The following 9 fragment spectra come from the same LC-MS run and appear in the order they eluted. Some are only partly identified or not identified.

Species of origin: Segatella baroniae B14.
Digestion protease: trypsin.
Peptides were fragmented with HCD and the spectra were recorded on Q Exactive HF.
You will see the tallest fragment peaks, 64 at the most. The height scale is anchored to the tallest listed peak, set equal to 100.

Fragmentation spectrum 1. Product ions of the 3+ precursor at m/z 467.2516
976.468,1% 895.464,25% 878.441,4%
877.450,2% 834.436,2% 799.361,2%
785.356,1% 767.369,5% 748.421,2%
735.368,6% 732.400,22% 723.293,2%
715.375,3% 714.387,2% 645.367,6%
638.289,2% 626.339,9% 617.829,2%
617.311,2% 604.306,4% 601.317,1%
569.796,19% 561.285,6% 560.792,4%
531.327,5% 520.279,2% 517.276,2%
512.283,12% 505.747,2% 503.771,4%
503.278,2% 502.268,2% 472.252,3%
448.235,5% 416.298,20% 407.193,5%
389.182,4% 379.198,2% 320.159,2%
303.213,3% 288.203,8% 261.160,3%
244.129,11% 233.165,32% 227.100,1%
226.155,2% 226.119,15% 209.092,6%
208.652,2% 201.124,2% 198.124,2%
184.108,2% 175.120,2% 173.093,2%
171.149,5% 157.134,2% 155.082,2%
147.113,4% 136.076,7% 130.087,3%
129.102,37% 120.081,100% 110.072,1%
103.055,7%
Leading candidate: FIDKYSNDLRK isolated at M+1
Match confidence: 99%
Monoisotopic mass: 1397.7303 Da
Cleavages seen: 10 of 10
Measured neutral mass: 1398.733 Da (M+1 peak)
Assigned peaks:
immonium F: 120.081
y(1)-H2O: 129.102
a(2): 233.165
y(7): 895.464
y(6): 732.400
y(3): 416.298
y(9)^2: 569.796
y(8)^2: 512.283
b(4)-NH3^2: 244.129
y(10)^2: 626.339
immonium Y: 136.076
y(9)-NH3^2: 561.285
y(5): 645.367
internal-DKY: 407.193
y(7)^2: 448.235
y(4): 531.327
y(7)-NH3: 878.441
y(1): 147.113
y(9)-H2O^2: 560.792
y(8)-NH3^2: 503.771
y(6)-NH3: 715.375
y(1)-NH3: 130.087
b(2): 261.160
y(2): 303.213
internal-IDKY: 520.279
y(10)-NH3^2: 617.829
internal-KYS: 379.198
y(3)^2: 208.652
y(7)-H2O: 877.450
y(8)-H2O^2: 503.278
y(6)-H2O: 714.387

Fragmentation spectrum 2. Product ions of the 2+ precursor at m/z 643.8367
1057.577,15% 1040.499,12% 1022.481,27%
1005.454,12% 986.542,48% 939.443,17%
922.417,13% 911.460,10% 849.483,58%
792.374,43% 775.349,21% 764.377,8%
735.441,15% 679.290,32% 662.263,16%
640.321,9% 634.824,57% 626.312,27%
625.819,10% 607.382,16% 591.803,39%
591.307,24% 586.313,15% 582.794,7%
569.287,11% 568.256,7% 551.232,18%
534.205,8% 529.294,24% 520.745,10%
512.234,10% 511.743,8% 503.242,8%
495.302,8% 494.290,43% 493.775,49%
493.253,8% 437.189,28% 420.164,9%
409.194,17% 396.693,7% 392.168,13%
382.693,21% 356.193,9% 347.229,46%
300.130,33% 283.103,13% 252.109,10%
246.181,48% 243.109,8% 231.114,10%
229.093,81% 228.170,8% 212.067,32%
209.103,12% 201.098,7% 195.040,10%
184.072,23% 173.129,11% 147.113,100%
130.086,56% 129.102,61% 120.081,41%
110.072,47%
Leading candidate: NNAHNQLFTVK isolated at M+1
Match confidence: 99%
Monoisotopic mass: 1284.6575 Da
Cleavages seen: 10 of 10
Measured neutral mass: 1285.659 Da (M+1 peak)
Assigned peaks:
y(1): 147.113
b(2): 229.093
y(1)-H2O: 129.102
y(7): 849.483
parent-NH3^2: 634.824
y(1)-NH3: 130.086
y(8)^2: 493.775
y(2): 246.181
y(8): 986.542
immonium H: 110.072
y(3): 347.229
b(7): 792.374
immonium F: 120.081
b(3): 300.130
b(6): 679.290
b(2)-NH3: 212.067
b(4): 437.189
b(9)-H2O: 1022.481
y(9)^2: 529.294
b(7)-NH3: 775.349
b(5): 551.232
b(8): 939.443
a(4): 409.194
y(5): 607.382
b(6)-NH3: 662.263
y(6): 735.441
y(9): 1057.577
y(10)^2: 586.313
b(3)-NH3: 283.103
b(8)-NH3: 922.417
internal-AH: 209.103
b(9): 1040.499
b(9)-NH3^2: 512.234
b(9)^2: 520.745
internal-HN: 252.109
internal-NQL: 356.193
b(4)-NH3: 420.164
internal-NQ: 243.109
y(2)-H2O: 228.170
b(9)-H2O^2: 511.743
a(7): 764.377
b(5)-NH3: 534.205
internal-HNQL: 493.253
b(7)^2: 396.693
a(2): 201.098

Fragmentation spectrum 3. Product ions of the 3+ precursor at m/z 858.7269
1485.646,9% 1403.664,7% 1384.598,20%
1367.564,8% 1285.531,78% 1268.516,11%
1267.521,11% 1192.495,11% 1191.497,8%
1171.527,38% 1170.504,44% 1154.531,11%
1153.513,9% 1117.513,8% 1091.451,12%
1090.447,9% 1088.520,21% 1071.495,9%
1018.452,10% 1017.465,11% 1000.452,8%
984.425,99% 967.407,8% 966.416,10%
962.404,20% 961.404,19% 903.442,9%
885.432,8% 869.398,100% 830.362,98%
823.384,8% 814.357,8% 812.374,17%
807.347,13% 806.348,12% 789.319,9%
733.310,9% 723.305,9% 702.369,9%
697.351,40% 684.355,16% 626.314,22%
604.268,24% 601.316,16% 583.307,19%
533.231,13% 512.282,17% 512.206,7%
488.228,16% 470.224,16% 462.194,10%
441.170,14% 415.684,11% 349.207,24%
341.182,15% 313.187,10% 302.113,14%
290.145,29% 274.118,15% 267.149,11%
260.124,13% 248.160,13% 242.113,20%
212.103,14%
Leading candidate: TGTVELTNSNATVDWDGDANYTTK isolated at M+1
Match confidence: 99%
Monoisotopic mass: 2572.1565 Da
Cleavages seen: 15 of 23
Measured neutral mass: 2573.159 Da (M+1 peak)
Assigned peaks:
y(8): 869.398
y(9): 984.425
y(11): 1285.531
y(10): 1170.504
y(6): 697.351
y(3): 349.207
y(5): 626.314
b(11): 1088.520
y(12): 1384.598
b(3)-H2O: 242.113
b(6)-H2O: 583.307
y(7): 812.374
b(5)-H2O: 470.224
b(6): 601.316
b(7)-H2O: 684.355
internal-DW-CO: 274.118
b(4)-H2O: 341.182
internal-DW: 302.113
b(3): 260.124
y(2): 248.160
y(11)-H2O iso1: 1268.516
y(11)-H2O: 1267.521
y(9)-H2O: 966.416
b(11)-NH3: 1071.495
y(13): 1485.646
b(9): 903.442
b(7): 702.369
b(9)-H2O: 885.432
b(10)-NH3: 1000.452
y(12)-NH3: 1367.564
y(9)-NH3: 967.407
b(14): 1403.664

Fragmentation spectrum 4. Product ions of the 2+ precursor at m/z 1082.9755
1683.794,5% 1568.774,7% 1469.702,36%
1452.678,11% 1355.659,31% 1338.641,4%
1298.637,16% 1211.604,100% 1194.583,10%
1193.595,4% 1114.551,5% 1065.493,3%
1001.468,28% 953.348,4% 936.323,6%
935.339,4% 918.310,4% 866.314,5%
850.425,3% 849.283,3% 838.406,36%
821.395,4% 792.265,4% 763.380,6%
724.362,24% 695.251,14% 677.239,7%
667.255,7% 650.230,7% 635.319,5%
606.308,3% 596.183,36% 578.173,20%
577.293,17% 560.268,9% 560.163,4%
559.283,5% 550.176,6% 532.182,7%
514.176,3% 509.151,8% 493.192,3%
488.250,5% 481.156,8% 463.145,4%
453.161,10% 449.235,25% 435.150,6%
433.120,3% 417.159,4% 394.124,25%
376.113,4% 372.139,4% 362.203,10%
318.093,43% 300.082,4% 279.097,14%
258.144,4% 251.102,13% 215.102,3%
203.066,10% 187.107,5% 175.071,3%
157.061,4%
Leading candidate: SDDYDVNGSPLYNFQSSQK isolated at M+1
Match confidence: 99%
Monoisotopic mass: 2162.9393 Da
Cleavages seen: 15 of 18
Measured neutral mass: 2163.936 Da (M+1 peak)
Assigned peaks:
y(10): 1211.604
b(3): 318.093
y(7): 838.406
y(13): 1469.702
b(5): 596.183
y(12): 1355.659
y(8): 1001.468
internal-DDY: 394.124
y(4): 449.235
y(6): 724.362
b(5)-H2O: 578.173
y(5): 577.293
y(11): 1298.637
internal-DY: 279.097
b(6): 695.251
internal-DY-CO: 251.102
y(13)-NH3: 1452.678
a(4): 453.161
y(10)-NH3: 1194.583
b(2): 203.066
y(3): 362.203
y(5)-NH3: 560.268
internal-DDYD: 509.151
b(4): 481.156
y(14): 1568.774
b(6)-H2O: 677.239
a(6): 667.255
internal-PLYNFQ: 763.380
b(9)-NH3: 936.323
internal-DV-CO: 187.107
y(15): 1683.794
internal-PLYN: 488.250
y(9): 1114.551
internal-PLYNF: 635.319
b(8): 866.314
y(5)-H2O: 559.283
y(12)-NH3: 1338.641
b(3)-H2O: 300.082
y(10)-H2O: 1193.595
b(4)-H2O: 463.145
b(7)-NH3: 792.265
y(2)-NH3: 258.144
b(9)-H2O: 935.339
b(9): 953.348
a(2): 175.071
internal-DYDV: 493.192
internal-DV: 215.102
y(10)^2: 606.308
b(8)-NH3: 849.283

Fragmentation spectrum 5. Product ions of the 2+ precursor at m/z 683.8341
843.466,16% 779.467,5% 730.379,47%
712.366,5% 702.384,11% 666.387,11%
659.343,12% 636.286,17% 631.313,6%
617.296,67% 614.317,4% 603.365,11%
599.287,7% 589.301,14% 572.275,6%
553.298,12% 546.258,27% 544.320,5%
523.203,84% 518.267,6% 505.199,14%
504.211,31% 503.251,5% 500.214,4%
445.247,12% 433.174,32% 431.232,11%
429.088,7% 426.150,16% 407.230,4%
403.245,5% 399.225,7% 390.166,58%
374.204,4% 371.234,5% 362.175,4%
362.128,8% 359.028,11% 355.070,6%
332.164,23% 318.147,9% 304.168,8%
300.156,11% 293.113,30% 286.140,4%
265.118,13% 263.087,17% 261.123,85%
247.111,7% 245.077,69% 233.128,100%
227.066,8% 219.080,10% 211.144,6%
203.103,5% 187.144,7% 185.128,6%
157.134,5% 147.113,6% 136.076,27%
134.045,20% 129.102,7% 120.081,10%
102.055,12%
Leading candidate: IADVM(+15.99)AIIPYED isolated at M+1
Match confidence: 99%
Monoisotopic mass: 1364.6534 Da
Cleavages seen: 10 of 11
Measured neutral mass: 1365.654 Da (M+1 peak)
Assigned peaks:
internal-PY-CO: 233.128
internal-PY: 261.123
y(4): 523.203
y(2)-H2O: 245.077
b(6): 617.296
internal-PYE: 390.166
b(7): 730.379
internal-ADVM(+15.99): 433.174
internal-YE: 293.113
b(5): 546.258
immonium Y: 136.076
internal-M(+15.99)AI: 332.164
y(1): 134.045
y(5): 636.286
y(2): 263.087
y(3): 426.150
b(8): 843.466
a(6): 589.301
internal-YE-CO: 265.118
b(6)-CH4SO: 553.298
internal-M(+15.99)AII: 445.247
immonium E: 102.055
internal-VM(+15.99)AI: 431.232
a(7): 702.384
b(3): 300.156
internal-M(+15.99)A: 219.080
internal-VM(+15.99)A: 318.147
b(4): 399.225
b(6)-H2O: 599.287
internal-VM(+15.99): 247.111
b(2): 185.128
internal-IP: 211.144
a(5): 518.267
b(7)-H2O: 712.366
b(8)-CH4SO: 779.467
a(2): 157.134
internal-IPYE: 503.251
internal-ADV: 286.140

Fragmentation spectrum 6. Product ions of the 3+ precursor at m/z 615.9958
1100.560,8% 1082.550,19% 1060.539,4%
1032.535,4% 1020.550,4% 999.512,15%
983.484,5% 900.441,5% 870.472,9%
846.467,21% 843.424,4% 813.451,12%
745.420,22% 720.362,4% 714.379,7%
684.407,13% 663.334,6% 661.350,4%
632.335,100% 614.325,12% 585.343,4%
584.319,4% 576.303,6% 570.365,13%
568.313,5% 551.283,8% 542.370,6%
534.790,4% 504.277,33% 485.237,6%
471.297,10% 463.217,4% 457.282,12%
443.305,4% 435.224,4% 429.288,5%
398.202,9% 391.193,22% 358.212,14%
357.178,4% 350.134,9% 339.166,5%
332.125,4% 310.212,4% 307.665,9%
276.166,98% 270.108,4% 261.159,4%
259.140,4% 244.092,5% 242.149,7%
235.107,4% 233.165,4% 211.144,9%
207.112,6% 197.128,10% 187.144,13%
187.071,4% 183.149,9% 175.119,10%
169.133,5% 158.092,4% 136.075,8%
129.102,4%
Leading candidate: VPLFINEGETIQIDTR isolated at M+1
Match confidence: 98%
Monoisotopic mass: 1843.9680 Da
Cleavages seen: 14 of 15
Measured neutral mass: 1844.966 Da (M+1 peak)
Assigned peaks:
y(5): 632.335
y(2): 276.166
y(4): 504.277
y(6): 745.420
y(3): 391.193
y(7): 846.467
b(10)-H2O: 1082.550
b(9): 999.512
internal-PLF: 358.212
b(5): 570.365
b(6): 684.407
y(5)-H2O: 614.325
b(4): 457.282
b(7): 813.451
internal-PLFI: 471.297
b(2): 197.128
y(1): 175.119
internal-PL-CO: 183.149
y(5)-H2O^2: 307.665
internal-PL: 211.144
b(8): 870.472
b(10): 1100.560
internal-IQ: 242.149
internal-PLFINE: 714.379
a(5): 542.370
internal-NE: 244.092
internal-INE-H2O: 339.166
a(2): 169.133
a(4): 429.288
internal-PLFIN: 585.343
y(2)-NH3: 259.140
internal-LF: 261.159
b(3): 310.212
internal-LF-CO: 233.165
y(1)-NH3: 158.092
internal-INE: 357.178
internal-EG: 187.071
y(9): 1032.535

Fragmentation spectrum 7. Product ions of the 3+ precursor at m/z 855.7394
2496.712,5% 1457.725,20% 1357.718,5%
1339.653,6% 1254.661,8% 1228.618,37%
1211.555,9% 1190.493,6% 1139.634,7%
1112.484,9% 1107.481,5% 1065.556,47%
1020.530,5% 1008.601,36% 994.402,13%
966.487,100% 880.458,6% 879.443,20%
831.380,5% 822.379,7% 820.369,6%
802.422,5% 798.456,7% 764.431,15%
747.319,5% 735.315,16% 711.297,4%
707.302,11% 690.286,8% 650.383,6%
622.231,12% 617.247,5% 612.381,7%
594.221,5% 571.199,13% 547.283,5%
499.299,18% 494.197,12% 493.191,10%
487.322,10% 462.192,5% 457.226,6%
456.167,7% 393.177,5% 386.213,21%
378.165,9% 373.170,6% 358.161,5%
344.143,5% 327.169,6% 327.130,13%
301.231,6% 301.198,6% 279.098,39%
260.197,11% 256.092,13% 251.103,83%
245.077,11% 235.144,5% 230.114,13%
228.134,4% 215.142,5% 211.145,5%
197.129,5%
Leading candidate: DYVDELSDGITQYVSDNYNILK isolated at M+1
Match confidence: 99%
Monoisotopic mass: 2563.1966 Da
Cleavages seen: 14 of 21
Measured neutral mass: 2564.196 Da (M+1 peak)
Assigned peaks:
y(8): 966.487
a(2): 251.103
y(9): 1065.556
b(2): 279.098
y(10): 1228.618
y(12): 1457.725
b(6): 735.315
y(6): 764.431
b(9): 994.402
internal-TQ: 230.114
b(5): 622.231
internal-DE: 245.077
y(2): 260.197
b(4): 493.191
y(4): 487.322
b(3): 378.165
internal-VDEL: 457.226
y(11)-NH3: 1339.653
y(5): 650.383
internal-LSDG: 373.170
internal-VDE: 344.143
b(10): 1107.481
internal-TQY: 393.177
internal-DEL: 358.161
internal-NI: 228.134

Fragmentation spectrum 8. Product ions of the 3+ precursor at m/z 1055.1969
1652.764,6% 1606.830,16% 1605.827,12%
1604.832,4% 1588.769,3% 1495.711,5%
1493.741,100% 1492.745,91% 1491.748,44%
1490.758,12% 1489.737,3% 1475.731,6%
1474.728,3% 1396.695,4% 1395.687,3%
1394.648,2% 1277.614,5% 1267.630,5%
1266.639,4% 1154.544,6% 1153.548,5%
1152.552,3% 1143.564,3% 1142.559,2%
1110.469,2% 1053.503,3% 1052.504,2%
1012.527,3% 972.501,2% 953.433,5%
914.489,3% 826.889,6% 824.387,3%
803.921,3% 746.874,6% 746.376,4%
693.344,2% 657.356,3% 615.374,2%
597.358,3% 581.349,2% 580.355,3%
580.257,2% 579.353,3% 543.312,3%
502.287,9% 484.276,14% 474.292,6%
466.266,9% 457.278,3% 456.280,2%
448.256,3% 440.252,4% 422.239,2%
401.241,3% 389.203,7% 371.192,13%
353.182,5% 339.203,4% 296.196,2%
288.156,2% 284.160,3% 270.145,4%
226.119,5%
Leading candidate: SLTASNDPLIVLDGIPFMGTM(+15.99)SDINPADIK isolated at M+2
Match confidence: 50%
Not ruled out: SLTSANDPLIVLDGIPFMGTM(+15.99)SDINPADIK isolated at M+2 - 5%
Measured neutral mass: 3162.569 Da (M+2 peak)
Assigned peaks, taking the likeliest candidate:
y(15): 1652.764
y(15)^2: 826.889
y(12): 1277.614
y(15)-CH4SO: 1588.769
y(5): 543.312
b(3)-H2O: 284.160
b(10): 1012.527
y(6): 657.356
y(9): 972.501

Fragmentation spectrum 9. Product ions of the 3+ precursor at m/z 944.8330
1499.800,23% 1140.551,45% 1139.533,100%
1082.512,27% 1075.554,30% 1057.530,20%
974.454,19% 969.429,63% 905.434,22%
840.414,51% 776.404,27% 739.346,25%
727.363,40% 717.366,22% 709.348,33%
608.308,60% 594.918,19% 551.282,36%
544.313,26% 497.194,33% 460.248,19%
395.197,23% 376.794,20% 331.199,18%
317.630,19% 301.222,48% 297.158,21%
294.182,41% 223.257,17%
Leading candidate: EGGVGDIVLLDVTPLTLGIETMGGVM(+15.99)TK isolated at M+1
Match confidence: 90%
Monoisotopic mass: 2830.4708 Da
Cleavages seen: 8 of 27
Measured neutral mass: 2831.477 Da (M+1 peak)
Assigned peaks:
y(11): 1139.533
y(9): 969.429
y(6): 608.308
b(8): 727.363
y(5): 551.282
b(6)-H2O: 497.194
b(8)-H2O: 709.348
y(10): 1082.512
y(7): 739.346
y(3): 395.197
y(15)-CH4SO: 1499.800
y(9)-CH4SO: 905.434